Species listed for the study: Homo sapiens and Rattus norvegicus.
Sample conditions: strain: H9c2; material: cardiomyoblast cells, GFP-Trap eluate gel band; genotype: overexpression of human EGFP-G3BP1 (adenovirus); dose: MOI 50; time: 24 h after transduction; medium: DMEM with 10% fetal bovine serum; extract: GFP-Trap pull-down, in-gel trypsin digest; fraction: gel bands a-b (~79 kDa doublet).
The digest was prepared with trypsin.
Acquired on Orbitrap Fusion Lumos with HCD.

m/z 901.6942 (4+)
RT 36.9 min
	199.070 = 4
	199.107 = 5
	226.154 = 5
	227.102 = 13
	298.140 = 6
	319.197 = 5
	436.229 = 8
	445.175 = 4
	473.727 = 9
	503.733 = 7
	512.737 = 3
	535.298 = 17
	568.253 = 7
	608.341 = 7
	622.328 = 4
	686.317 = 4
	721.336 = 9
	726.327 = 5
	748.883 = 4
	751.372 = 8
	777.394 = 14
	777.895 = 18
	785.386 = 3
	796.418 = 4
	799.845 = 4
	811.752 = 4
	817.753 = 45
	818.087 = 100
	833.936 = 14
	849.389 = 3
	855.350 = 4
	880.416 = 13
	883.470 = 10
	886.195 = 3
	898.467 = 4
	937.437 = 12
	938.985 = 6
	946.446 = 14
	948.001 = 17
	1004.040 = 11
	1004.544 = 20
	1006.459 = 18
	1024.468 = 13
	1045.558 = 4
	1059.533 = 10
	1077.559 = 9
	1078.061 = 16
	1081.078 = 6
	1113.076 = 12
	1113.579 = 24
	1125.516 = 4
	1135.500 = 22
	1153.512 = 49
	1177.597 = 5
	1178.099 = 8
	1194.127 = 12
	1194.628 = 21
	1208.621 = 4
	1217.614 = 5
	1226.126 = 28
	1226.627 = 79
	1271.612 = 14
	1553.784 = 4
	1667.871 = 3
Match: AQVHVSEEGSEPEAM[Oxidation]LQVLGPKPDLPQGTEDTAK, very strong, 99%
Modifications: oxidation on M15 | Precursor mass error: +1.8 ppm | Explained intensity: 92% | Protein's organism: Rattus norvegicus | Precursor neutral mass: 3602.748 Da | Stretches of unproven order: A1-H4, L16-Q17, P21-K22, P23-D24, G28-D31, T32-K34
Peak annotations:
319.197  y3+
721.336  y7+
849.389  y8+
946.446  y9+
473.727  y9++
1059.533  y10+
1271.612  y12+
748.883  y14++
1553.784  y15+
777.394  y15++
833.936  y16++
883.470  y17++
1004.040  y19++
1077.559  y20++
1113.076  y21++
1177.597  y22++
1226.126  y23++
817.753  y23+++
436.229  b4+
535.298  b5+
622.328  b6+
751.372  b7+
880.416  b8+
937.437  b9+
1024.468  b10+
512.737  b10++
1153.512  b11+
938.985  y18-NH3++
1045.558  y20-CH4SO++
1081.078  y21-CH4SO++
1194.127  y23-CH4SO++
1217.614  y23-NH3++
1006.459  b10-H2O+
503.733  b10-H2O++
1135.500  b11-H2O+
568.253  b11-H2O++
1125.516  a11+
199.107  int(EP-CO)
226.154  int(PK)
227.102  int(EP)
298.140  int(PEA)
445.175  int(PEAM[Oxidation])
686.317  int(PEAM[Oxidation]LQ)
777.895  y15++ isotope
818.087  y23+++ isotope
1004.544  y19++ isotope
1078.061  y20++ isotope
1113.579  y21++ isotope
1178.099  y22++ isotope
1194.628  y23-CH4SO++ isotope
1226.627  y23++ isotope